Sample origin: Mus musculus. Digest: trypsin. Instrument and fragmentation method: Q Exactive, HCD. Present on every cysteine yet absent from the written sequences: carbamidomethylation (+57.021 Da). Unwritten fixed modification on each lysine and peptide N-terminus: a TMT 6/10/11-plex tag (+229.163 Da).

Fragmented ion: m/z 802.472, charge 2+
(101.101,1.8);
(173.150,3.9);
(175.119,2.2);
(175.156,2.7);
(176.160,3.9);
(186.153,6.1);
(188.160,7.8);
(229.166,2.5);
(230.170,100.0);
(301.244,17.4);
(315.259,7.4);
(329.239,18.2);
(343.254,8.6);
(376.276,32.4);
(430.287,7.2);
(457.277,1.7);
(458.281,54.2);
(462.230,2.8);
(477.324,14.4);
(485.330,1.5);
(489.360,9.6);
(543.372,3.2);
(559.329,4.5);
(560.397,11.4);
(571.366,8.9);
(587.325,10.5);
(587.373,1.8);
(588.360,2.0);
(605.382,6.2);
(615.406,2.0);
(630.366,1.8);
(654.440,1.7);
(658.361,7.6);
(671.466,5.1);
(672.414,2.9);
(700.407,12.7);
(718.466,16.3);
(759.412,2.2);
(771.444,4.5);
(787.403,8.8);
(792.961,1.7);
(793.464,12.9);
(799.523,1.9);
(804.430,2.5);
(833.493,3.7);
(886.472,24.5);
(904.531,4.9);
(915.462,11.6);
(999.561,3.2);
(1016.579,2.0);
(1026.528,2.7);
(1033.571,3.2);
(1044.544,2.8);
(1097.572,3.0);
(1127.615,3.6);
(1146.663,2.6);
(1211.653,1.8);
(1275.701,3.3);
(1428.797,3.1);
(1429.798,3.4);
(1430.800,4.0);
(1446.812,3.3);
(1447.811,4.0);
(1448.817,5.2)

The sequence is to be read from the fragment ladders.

The neutral mass calculated from the precursor m/z 802.472 and charge 2+ is 1602.929 Da.

y ions, from the C-terminus, starting at water plus a proton (19.018):
y1 376.276: +357.258 = K(+229.16)
y2 477.324: +101.048 = T
y3 605.382: +128.058 = Q
y4 718.466: +113.084 = L/I
y5 833.493: +115.027 = D
y6 904.531: +71.038 = A
y7 1033.571: +129.040 = E
y8 1146.663: +113.092 = L/I
y9 1275.701: +129.038 = E
Remainder from the last y ion to MH+: 328.24 = V with the terminal +229.16

b series from the N-terminal end, starting value H+ (1.007):
b1 329.239: +328.232 = V with the terminal +229.16
b2 458.281: +129.042 = E
b3 571.366: +113.085 = L/I
b4 700.407: +129.041 = E
b5 771.444: +71.037 = A
b6 886.472: +115.028 = D
b7 999.561: +113.089 = L/I
b8 1127.615: +128.054 = Q
Last b -> MH+ - H2O (whole peptide): 458.31 = a gap, perhaps K(+229.16) + T

The assignment is VELEADLQTK, and calculation gives its mass as 1602.923 Da. The masses do not tell L from I, so that choice is not read from the ladders.

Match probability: 99%
Annotation: 376.276 (y1), 477.324 (y2), 605.382 (y3), 718.466 (y4), 833.493 (y5), 904.531 (y6), 1033.571 (y7), 1146.663 (y8), 1275.701 (y9), 329.239 (b1), 458.281 (b2), 571.366 (b3), 700.407 (b4), 771.444 (b5), 886.472 (b6), 999.561 (b7), 1127.615 (b8), 587.373 (y3-H2O), 588.360 (y3-NH3), 301.244 (a1), 430.287 (a2), 543.372 (a3), 672.414 (a4), 793.464 (prec-H2O 2+), 230.170 (intact tag)